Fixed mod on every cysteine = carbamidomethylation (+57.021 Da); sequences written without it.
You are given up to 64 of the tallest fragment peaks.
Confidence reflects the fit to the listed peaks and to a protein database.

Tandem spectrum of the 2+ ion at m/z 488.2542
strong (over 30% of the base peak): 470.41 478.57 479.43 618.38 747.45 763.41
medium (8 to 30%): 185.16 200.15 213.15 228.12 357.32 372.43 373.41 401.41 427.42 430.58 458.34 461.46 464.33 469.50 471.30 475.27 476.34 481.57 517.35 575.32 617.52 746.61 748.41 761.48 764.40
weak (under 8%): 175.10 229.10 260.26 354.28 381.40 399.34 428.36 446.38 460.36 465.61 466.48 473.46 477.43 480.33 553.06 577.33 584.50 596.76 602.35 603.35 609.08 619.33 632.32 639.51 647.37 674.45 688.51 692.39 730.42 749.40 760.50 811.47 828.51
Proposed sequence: VLADIECR
Reliability: very strong, 98%
Could also be: none
PTMs: only the fixed ones
Elemental formula: C40H70N12O14S
Calculated monoisotopic mass: 974.4855 Da
Share of listed intensity explained: 16%
Cleavages seen: 5 of 7
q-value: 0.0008
From protein: Mucin-5B (MUC5B, Q9HC84)
Location: 1374-1381
Protein's organism: Homo sapiens
Observed mass: 974.494 Da
Specificity: one end was not made by the enzyme
Order not shown by the fragments: V1-L2, E6-C7
Labelled peaks: y6 = 763.41; b2 = 213.15; a2 = 185.16; y6 13C = 764.40; y3 = 464.33; y5 = 692.39; y4 = 577.33; b4 = 399.34; y1 = 175.10; y5-H2O = 674.45; b4-H2O = 381.40

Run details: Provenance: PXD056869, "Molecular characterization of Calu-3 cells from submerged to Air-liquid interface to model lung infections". The origin of the sample is Homo sapiens. Cells lysed in 8 M urea, sonicated, reduced with DTT, alkylated with IAA, trypsin digested, C18 desalted. EASY-Spray C18 50 cm nLC1000, 80 min gradient, Orbitrap Velos, CID top 20 DDA. Conditions of this sample: strain: Calu-3; material: lung epithelial cells. For digestion, trypsin was used. MS/MS on LTQ Orbitrap Velos, fragmentation by CID. Low-resolution MS/MS; allow 0.5 m/z on fragment masses.